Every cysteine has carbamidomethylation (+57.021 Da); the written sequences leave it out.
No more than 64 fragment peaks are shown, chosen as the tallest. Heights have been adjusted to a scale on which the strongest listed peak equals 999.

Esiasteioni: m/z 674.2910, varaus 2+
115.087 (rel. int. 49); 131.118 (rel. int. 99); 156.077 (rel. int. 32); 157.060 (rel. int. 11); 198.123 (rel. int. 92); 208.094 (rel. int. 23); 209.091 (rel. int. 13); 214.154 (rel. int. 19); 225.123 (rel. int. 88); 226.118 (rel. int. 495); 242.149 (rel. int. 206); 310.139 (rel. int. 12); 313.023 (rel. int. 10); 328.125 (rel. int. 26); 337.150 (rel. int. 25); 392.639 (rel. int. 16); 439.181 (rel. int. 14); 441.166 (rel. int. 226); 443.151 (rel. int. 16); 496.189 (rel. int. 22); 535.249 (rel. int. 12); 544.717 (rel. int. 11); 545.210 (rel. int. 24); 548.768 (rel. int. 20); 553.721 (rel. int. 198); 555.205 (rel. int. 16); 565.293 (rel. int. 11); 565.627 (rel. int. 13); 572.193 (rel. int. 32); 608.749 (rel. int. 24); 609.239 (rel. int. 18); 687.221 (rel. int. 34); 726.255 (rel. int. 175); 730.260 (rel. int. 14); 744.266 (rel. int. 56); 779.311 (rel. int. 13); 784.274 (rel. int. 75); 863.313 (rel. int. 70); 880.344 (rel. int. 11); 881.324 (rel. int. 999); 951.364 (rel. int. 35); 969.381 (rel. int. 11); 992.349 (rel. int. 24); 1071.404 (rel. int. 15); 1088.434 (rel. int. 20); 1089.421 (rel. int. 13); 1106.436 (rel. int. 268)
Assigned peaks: 156.077: y1, 328.125: y3, 443.151: y4, 572.193: y5, 687.221: y6, 784.274: y7, 392.639: y7^2, 881.324: y8, 441.166: y8^2, 1106.436: y10, 553.721: y10^2, 242.149: b2, 863.313: y8-18, 992.349: y9-17, 496.189: y9-18^2, 1088.434: y10-18, 544.717: y10-18^2, 545.210: y10-17^2, 608.749: y11-18^2, 609.239: y11-17^2, 225.123: b2-17, 214.154: a2, 198.123: internal QP-28, 226.118: internal QP, 310.139: internal PPD, 439.181: internal PPDE, 535.249: internal PQPPD
Proposed sequence: IQPQPPDEDGDH
Reliability: high
Mods: none; Molecular formula: C56H82N16O23; Explained intensity: 83%; Observed mass: 1346.567 Da; Residues the ladder does not order: I1-Q2, P3-Q4, G10-D11

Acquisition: The sample was prepared from Homo sapiens. The spectra were recorded with HCD fragmentation.